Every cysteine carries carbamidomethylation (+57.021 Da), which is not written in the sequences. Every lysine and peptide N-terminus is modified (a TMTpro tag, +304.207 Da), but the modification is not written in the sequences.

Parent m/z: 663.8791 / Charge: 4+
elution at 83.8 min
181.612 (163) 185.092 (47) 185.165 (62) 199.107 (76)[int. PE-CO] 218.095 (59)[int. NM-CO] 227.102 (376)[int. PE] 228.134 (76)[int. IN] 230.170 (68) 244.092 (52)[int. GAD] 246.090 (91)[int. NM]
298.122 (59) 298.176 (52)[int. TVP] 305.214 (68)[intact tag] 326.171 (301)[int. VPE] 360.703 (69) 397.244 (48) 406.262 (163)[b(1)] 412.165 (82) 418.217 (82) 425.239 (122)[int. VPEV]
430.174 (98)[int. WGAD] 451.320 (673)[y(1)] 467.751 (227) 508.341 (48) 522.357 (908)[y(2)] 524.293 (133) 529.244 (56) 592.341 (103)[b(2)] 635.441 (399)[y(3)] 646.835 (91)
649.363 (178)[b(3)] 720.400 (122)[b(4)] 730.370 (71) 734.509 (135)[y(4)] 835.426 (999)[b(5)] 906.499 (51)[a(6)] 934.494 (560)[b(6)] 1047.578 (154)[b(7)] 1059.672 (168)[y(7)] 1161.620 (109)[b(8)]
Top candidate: TWGADVINMTTVPEVVLAK
Estimated confidence: 0.99
Formula: C108[13C]14H200N24[15N]4O34S
Calculated monoisotopic mass: 2651.4854 Da
Mass error: +0.7 ppm
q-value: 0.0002
Organism: Homo sapiens

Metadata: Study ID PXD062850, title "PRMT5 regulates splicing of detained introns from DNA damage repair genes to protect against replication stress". In terms of species, the sample is from Homo sapiens. Urea lysis, reduction and alkylation, chloroform-methanol precipitation, LysC/trypsin digestion, TMT labelling, basic pH reversed-phase fractionation (96 concatenated to 24, 12 analysed), LC-MS/MS on Orbitrap Eclipse. Recorded for this sample: material: Merkel cell carcinoma cells. Enzyme used for proteolysis: trypsin. The measurements used Orbitrap Eclipse as the mass spectrometer and HCD for fragmentation.